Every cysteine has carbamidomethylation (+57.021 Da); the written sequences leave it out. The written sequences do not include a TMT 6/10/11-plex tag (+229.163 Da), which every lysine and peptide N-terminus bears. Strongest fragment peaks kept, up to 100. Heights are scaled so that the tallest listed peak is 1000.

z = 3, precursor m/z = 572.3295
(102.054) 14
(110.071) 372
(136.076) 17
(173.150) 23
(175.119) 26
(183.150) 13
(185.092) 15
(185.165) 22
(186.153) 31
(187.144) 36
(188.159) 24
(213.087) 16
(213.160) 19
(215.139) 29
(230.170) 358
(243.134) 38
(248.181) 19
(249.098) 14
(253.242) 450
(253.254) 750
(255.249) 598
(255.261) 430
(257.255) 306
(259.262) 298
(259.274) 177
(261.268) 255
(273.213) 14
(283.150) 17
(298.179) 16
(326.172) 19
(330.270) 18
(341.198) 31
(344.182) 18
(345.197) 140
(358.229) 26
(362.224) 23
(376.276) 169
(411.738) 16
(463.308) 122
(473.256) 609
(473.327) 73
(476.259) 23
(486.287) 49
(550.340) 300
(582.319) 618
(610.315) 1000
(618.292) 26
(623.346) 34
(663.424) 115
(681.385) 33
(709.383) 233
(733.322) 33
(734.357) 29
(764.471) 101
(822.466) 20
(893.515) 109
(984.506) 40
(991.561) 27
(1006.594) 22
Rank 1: DQHVIETLSSK
P(correct): 0.99
Mods: only the fixed ones
Formula: C69[13C]8H129N17[15N]2O24
Error: -0.0 ppm
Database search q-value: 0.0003
Protein match: T-complex protein 1 subunit epsilon (MGAL_10B076912, A0A8B6BGH3)
Taxon: Mytilus galloprovincialis
Stretches of unproven order: none
Assignments: b3 at 610.315; a3 at 582.319; b2 at 473.256; imm H at 110.071; cleaved tag at 230.170; y3 at 550.340; b4 at 709.383; y1 at 376.276; b1 at 345.197; y2 at 463.308; y4 at 663.424; y6 at 893.515; y5 at 764.471; int(IE) at 243.134; int(TL-28) at 187.144; a4 at 681.385; int(TL) at 215.139; b6^2 at 476.259; int(VI-28) at 185.165; y7 at 1006.594; b5 at 822.466; int(VI) at 213.160; int(IET-18) at 326.172; int(IET) at 344.182; b5^2 at 411.738; imm E at 102.054

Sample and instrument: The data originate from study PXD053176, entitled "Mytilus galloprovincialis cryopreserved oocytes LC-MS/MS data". The sample was obtained from Mytilus galloprovincialis. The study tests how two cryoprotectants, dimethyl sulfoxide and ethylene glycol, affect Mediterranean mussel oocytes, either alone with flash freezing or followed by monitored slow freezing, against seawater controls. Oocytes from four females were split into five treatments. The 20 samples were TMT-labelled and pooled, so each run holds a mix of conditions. Protein extraction, acetone precipitation, TCEP reduction, iodoacetamide alkylation, trypsin digestion, TMT10plex labelling, multiplexing and pre-fractionation into 8 fractions; LC-ESI-MS/MS on an LTQ Orbitrap Elite. The proteins were cleaved with trypsin. Acquisition instrument: LTQ Orbitrap Elite.